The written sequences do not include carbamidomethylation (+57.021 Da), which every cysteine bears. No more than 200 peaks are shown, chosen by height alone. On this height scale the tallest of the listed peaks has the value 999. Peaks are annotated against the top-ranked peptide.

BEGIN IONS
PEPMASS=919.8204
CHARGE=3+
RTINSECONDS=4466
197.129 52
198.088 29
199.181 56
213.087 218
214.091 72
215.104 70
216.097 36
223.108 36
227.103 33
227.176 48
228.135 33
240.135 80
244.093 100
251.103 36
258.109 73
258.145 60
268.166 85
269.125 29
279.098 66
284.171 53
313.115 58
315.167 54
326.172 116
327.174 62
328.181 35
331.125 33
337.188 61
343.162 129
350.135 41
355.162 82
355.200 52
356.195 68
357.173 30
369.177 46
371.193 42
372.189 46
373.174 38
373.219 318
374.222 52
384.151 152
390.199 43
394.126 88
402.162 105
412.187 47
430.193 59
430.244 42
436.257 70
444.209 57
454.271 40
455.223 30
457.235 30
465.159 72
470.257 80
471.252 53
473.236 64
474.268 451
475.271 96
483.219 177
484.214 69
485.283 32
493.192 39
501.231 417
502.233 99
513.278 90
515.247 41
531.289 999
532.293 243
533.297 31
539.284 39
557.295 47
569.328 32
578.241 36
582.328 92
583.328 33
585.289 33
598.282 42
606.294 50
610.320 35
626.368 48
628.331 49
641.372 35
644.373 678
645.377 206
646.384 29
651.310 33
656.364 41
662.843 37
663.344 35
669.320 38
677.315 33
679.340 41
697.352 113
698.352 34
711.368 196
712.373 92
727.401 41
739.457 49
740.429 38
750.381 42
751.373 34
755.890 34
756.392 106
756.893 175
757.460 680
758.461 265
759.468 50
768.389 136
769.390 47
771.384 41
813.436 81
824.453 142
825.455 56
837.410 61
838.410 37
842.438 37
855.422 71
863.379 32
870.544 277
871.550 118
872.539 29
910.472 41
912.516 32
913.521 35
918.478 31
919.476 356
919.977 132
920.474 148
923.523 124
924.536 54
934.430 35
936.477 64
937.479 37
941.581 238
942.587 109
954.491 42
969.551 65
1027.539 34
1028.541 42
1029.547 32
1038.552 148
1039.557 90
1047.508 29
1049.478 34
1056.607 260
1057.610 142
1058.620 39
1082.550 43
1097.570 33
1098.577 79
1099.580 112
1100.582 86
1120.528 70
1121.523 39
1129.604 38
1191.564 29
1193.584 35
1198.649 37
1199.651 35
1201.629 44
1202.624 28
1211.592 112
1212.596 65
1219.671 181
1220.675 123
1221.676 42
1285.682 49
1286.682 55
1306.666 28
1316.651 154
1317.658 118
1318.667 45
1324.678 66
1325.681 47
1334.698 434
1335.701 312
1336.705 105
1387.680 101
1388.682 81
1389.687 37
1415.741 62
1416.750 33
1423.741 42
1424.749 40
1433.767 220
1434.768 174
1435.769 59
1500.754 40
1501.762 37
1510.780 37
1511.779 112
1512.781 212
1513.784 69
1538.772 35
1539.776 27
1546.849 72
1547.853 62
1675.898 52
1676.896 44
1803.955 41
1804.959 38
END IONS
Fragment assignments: 531.289 y5, 757.460 y7, 644.373 y6, 474.268 y4, 1334.698 y12, 501.231 b5, 373.219 y3, 1335.701 y12 M+1, 870.544 y8, 758.461 y7 M+1, 1056.607 y10, 532.293 y5 M+1, 941.581 y9, 1433.767 y13, 645.377 y6 M+1, 1219.671 y11, 483.219 b5-H2O, 1434.768 y13 M+1, 1057.610 y10 M+1, 768.389 b8, 343.162 b3, 1220.675 y11 M+1, 871.550 y8 M+1, 697.352 b7, 1211.592 b12, 942.587 y9 M+1, 402.162 int(DQSA), 1336.705 y12 M+2, 244.093 int(DQ), 502.233 b5 M+1, 475.271 y4 M+1, 582.328 int(PVASVQ), 513.278 y5-H2O, 394.126 int(DYD), 268.166 int(APV), 240.135 int(VAS-H2O), 470.257 int(VQEL), 258.109 int(QE), 1546.849 y14, 465.159 int(DYDA), 855.422 b9, 215.104 b2, 484.214 b5-H2O M+1, 356.195 y3-NH3, 1324.678 b13, 279.098 int(DY), 1212.596 b12 M+1, 936.477 b10-H2O, 473.236 a5, 1547.853 y14 M+1, 837.410 b9-H2O, 258.145 int(VAS), 430.193 b4, 1435.769 y13 M+2, 313.115 int(DQS-H2O), 444.209 int(SVQE), 199.181 int(II-CO), 315.167 a3, 471.252 int(VQEL) M+1, 1675.898 y15, 374.222 y3 M+1, 355.200 int(SAPV), 197.129 int(PV), 759.468 y7 M+2, 227.176 int(II), 626.368 y6-H2O, 1325.681 b13 M+1, 412.187 b4-H2O, 769.390 b8 M+1, 1676.896 y15 M+1, 1082.550 b11, 750.381 b8-H2O, 954.491 b10, 598.282 b6, 1423.741 b14, 371.193 int(QEL), 1221.676 y11 M+2, 350.135 int(YDA), 679.340 b7-H2O, 1803.955 y16, 1424.749 b14 M+1, 454.271 int(PVASV), 493.192 int(VDYD), 1058.620 y10 M+2, 740.429 y7-NH3, 1804.959 y16 M+1, 1510.780 a15, 838.410 b9-H2O M+1, 937.479 b10-H2O M+1, 251.103 int(DY-CO), 216.097 int(QS), 1193.584 b12-H2O, 1538.772 b15, 751.373 b8-H2O M+1, 698.352 b7 M+1, 331.125 int(DQS), 228.135 int(VQ), 583.328 int(PVASVQ) M+1, 533.297 y5 M+2, 457.235 int(ELVD), 357.173 int(VQE), 646.384 y6 M+2, 872.539 y8 M+2, 198.088 int(QS-H2O), 1306.666 b13-H2O, 1539.776 b15 M+1
Proposed peptides:
1. VDQSAPVASVQELVDYDAIIIGTPTR (99%)
PTMs: none | Calculated mass: 2756.4232 Da | Precursor error: +5.8 ppm | Share of listed intensity explained: 65% | Cleavages seen: 22 of 25 | Protein match: NAD(P)H dehydrogenase (quinone) (plu1964, Q7N5I5) | Residues: 55-80 | Taxon: Photorhabdus laumondii | Neutral mass: 2756.439 Da

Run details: Organism: Photorhabdus laumondii. Enzyme: trypsin. Mass spectrometer: Q Exactive.